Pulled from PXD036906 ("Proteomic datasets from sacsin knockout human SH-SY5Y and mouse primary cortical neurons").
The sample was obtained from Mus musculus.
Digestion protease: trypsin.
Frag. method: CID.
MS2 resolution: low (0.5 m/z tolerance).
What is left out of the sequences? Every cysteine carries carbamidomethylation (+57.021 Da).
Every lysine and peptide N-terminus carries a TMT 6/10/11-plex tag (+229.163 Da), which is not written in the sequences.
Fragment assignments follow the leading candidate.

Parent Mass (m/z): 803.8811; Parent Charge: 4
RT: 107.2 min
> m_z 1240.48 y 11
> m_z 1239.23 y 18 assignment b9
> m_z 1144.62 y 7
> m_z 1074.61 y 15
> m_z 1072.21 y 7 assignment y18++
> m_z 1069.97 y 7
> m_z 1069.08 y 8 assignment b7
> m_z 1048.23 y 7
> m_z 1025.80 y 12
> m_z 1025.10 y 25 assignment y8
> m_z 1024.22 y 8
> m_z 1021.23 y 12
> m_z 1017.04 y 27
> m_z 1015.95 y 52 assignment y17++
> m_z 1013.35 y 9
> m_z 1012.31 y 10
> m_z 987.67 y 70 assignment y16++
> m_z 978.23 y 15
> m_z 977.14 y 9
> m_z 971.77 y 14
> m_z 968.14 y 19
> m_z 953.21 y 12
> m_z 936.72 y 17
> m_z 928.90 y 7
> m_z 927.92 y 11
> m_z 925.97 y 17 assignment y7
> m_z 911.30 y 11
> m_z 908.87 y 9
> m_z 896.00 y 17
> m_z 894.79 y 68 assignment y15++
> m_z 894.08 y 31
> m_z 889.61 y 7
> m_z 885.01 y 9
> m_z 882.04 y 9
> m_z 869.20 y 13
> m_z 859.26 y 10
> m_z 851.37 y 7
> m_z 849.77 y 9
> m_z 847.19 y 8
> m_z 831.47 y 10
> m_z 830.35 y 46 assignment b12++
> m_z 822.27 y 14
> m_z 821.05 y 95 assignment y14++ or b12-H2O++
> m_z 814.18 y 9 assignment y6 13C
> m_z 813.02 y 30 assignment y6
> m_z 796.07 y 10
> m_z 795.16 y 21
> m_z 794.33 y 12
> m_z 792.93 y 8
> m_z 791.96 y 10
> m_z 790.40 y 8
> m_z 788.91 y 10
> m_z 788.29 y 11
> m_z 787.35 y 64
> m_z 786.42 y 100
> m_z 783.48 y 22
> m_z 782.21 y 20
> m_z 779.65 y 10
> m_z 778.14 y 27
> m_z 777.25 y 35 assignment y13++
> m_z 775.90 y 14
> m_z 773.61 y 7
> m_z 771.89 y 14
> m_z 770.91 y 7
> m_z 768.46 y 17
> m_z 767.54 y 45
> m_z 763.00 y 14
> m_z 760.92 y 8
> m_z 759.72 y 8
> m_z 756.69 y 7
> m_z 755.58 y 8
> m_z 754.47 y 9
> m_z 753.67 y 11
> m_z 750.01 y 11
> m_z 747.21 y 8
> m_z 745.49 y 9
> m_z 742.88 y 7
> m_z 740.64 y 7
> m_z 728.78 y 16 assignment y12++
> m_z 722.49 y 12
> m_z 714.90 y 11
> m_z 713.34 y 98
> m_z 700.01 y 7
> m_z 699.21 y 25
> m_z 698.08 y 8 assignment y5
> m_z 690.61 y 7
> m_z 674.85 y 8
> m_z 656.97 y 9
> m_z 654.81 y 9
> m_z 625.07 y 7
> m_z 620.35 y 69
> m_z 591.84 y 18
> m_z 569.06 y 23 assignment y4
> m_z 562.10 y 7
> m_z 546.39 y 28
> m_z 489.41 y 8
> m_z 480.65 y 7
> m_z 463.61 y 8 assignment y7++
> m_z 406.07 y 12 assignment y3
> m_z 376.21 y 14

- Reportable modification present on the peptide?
  None.

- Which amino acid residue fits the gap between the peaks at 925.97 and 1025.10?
  gap=99.13; residue=valine (V); residue mass=99.07

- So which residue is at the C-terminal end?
  That is arginine (R).

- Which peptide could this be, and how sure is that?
  LNDSYSCLGWFSPGQVFVLDEYCAR
Confidence: very strong
Next best: none

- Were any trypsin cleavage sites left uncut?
  No.

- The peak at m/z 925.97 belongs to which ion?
  The ion at m/z 925.97 is y7, corresponding to the last 7 residues (LDEYCAR), charge 1+.